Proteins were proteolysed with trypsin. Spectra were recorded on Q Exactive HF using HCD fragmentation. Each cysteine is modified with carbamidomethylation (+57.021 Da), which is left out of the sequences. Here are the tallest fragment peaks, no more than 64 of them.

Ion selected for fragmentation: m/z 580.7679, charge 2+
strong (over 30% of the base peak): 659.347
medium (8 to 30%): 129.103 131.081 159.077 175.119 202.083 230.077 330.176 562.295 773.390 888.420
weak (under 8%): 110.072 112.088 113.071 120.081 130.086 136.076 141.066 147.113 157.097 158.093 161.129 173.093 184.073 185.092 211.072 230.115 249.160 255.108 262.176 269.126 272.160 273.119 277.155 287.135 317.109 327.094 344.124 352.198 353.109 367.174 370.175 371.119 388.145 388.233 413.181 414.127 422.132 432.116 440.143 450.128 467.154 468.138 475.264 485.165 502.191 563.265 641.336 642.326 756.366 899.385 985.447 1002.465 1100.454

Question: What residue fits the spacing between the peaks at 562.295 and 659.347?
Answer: The two peaks differ by 97.052; this matches proline (P), residue mass 97.053.

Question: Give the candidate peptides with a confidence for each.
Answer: ASNDNPSSNVR (almost certain, 99%)

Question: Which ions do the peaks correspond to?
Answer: 175.119 y1, 388.233 y3, 475.264 y4, 562.295 y5, 659.347 y6, 330.176 y6 2+, 773.390 y7, 888.420 y8, 1002.465 y9, 159.077 b2, 273.119 b3, 388.145 b4, 502.191 b5, 158.093 y1-NH3, 641.336 y6-H2O, 642.326 y6-NH3, 756.366 y7-NH3, 985.447 y9-NH3, 141.066 b2-H2O, 255.108 b3-H2O, 371.119 b4-NH3, 485.165 b5-NH3, 131.081 a2, 157.097 internal PS-CO, 184.073 internal SN-H2O, 185.092 internal PS, 202.083 internal SN, 230.077 internal ND, 317.109 internal SND, 112.088 imm. R-NH3

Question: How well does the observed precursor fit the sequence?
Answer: The expected m/z is 580.7682, making the error -0.5 ppm.

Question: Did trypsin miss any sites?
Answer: None present.

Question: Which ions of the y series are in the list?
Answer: y1, y3, y4, y5, y6, y7, y8 and y9.

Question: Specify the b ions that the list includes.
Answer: b2, b3, b4 and b5.